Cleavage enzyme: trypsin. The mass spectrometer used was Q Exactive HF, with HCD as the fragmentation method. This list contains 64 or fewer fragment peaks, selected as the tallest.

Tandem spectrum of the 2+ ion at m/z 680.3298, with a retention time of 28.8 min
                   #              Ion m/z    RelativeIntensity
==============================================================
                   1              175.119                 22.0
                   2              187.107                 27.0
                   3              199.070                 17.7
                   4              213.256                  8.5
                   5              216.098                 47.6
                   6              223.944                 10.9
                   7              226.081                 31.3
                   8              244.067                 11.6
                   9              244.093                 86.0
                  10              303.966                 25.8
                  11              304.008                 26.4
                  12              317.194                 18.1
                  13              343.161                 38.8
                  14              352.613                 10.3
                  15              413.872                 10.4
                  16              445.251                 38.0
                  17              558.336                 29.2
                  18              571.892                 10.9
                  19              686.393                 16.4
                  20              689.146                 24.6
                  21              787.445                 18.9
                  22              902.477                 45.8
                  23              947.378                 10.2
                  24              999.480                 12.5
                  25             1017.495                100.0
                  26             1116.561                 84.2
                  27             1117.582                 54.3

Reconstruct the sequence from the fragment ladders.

For the precursor at m/z 680.3298 in charge state 2+, the neutral mass is 1358.645 Da.

y-ion ladder, read starting at the C-terminus, from H2O plus a proton (19.018):
y1 175.119: +156.101 = R
y3 317.194: +142.075 = a mass that would fit A + A
y4 445.251: +128.057 = Q
y5 558.336: +113.085 = L/I
y6 686.393: +128.057 = Q
y7 787.445: +101.052 = T
y8 902.477: +115.032 = D
y9 1017.495: +115.018 = D
y10 1116.561: +99.066 = V
Remaining mass between the last y ion and MH+: 243.09 = a gap (could be D + Q, or E + N, or G + W, in either order)

b series | from N-terminus | start H+ (1.007):
b2 244.093: +243.086 = a gap (could be D + Q, or E + N, or G + W, in either order)
b3 343.161: +99.068 = V

Putting the steps together: {243.086}VDDTQLQ{142.075}R. This is not a full sequence. Leu and Ile weigh the same, so both are written L.

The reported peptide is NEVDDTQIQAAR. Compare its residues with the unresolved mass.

243.086 = NE (calculated 243.086)
142.075 = AA (calculated 142.074)
The whole peptide comes to 1358.643 Da, against 1358.645 measured.

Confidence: 99%
What each peak is: 175.119 y1, 317.194 y3, 445.251 y4, 558.336 y5, 686.393 y6, 787.445 y7, 902.477 y8, 1017.495 y9, 1116.561 y10, 244.093 b2, 343.161 b3, 999.480 y9-H2O, 226.081 b2-H2O, 216.098 a2